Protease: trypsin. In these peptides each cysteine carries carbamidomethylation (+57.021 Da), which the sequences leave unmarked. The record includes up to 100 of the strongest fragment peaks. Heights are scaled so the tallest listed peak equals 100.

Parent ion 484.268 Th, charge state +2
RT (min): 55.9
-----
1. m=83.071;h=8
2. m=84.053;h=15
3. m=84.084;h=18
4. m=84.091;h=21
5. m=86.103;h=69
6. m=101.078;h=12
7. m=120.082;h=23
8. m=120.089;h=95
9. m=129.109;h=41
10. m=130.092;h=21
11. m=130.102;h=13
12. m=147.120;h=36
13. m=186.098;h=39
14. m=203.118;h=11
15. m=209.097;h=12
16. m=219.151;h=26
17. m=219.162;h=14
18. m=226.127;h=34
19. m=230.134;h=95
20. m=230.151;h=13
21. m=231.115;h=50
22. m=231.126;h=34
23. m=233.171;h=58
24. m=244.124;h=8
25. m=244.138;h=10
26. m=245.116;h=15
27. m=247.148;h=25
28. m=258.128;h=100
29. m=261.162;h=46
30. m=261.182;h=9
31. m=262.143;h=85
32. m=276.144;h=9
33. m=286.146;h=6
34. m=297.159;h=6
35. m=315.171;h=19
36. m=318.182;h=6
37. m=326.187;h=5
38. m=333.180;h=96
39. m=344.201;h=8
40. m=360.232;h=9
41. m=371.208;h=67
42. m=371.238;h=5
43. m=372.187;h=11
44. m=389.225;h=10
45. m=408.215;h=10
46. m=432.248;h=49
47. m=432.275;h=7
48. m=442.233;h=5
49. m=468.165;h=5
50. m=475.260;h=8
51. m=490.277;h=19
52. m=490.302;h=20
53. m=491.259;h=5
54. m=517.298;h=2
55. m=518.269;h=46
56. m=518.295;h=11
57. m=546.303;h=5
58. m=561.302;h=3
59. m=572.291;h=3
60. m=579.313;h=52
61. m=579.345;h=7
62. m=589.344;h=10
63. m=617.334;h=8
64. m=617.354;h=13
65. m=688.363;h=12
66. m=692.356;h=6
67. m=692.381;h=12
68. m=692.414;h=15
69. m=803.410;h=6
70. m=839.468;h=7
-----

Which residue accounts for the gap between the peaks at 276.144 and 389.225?
The match is leucine or isoleucine (L/I): gap 113.081, residue mass 113.084.

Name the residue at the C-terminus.
Lysine, written K.

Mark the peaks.
y2 262.143
y3 333.180
y4 432.248
y5 579.313
y6 692.414
y7 839.468
b2 276.144
b3 389.225
y1-NH3 130.092
y2-H2O 244.124
y2-NH3 245.116
y3-H2O 315.171
y5-H2O 561.302
b2-H2O 258.128
b3-H2O 371.208
b3-NH3 372.187
b4-H2O 518.269
b5-H2O 617.354
b6-H2O 688.363
b7-H2O 803.410
p-H2O++ 475.260
int(VAD) 286.146
int(FVA) 318.182
int(LFV) 360.232
imm(K-NH3) 84.084
imm(F) 120.082

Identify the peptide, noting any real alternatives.
QFLFVADK - high, 99%

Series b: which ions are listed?
b2 and b3.

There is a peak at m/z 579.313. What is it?
m/z 579.313 is due to y5, that is, the last 5 residues (FVADK), charge 1+.

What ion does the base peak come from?
At m/z 258.128: b2-H2O, corresponding to the first 2 residues (QF), charge 1+ after loss of water.